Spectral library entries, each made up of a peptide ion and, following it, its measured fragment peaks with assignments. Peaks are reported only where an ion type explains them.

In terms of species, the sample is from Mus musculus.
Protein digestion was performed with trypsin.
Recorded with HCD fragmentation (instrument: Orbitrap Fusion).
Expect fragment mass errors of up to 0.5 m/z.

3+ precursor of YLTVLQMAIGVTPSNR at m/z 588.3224
136.05;38.40 imm. Y
157.09;13.10 y1-H2O
175.07;15.48 y1
237.16;23.33 y4^2
249.15;29.22 a2
277.18;15.54 b2
287.70;15.27 y5^2
359.87;15.60 b6^2
473.29;81.20 y4
474.25;20.69 y4 isotope
477.16;17.61 b4
574.30;48.24 y5
590.39;18.05 b5
673.38;23.95 y6
674.45;13.64 y6 isotope
718.41;21.68 b6
730.39;100.00 y7
731.36;39.11 y7 isotope
843.46;39.45 y8
844.45;14.77 y8 isotope
849.42;11.34 b7
Conf.: almost certain, 99%

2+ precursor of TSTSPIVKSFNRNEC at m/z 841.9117
189.13;17.45 b2
272.10;17.01 b3-H2O
359.21;26.89 b4-H2O
654.08;100.00 y11^2
668.50;20.62 b7-H2O
697.45;27.94 y12^2
747.79;16.88 y13^2
781.63;32.55 b14^2
791.48;22.56 y14^2
833.18;63.98 precursor-H2O^2
869.42;54.72 y7
997.48;60.33 y8
998.48;39.93 y8 isotope
1096.52;41.24 y9
1097.57;25.26 y9 isotope
1306.68;51.31 y11
1307.68;49.87 y11 isotope
Conf.: almost certain, 99%

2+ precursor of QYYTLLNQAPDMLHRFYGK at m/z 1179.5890
129.12;18.14 y1-H2O
136.14;14.59 imm. Y
274.13;18.65 b2-H2O
539.14;10.84 b4-NH3
670.41;12.21 y5
807.51;19.29 y6
952.65;11.64 y16^2
1051.67;28.89 y8
1067.57;19.40 a9
1078.19;18.89 b17^2
1115.78;18.41 y18^2
1170.93;100.00 precursor-H2O^2
1263.67;26.71 y10
1264.73;13.13 y10 isotope
1334.62;20.07 y11
Conf.: almost certain, 99%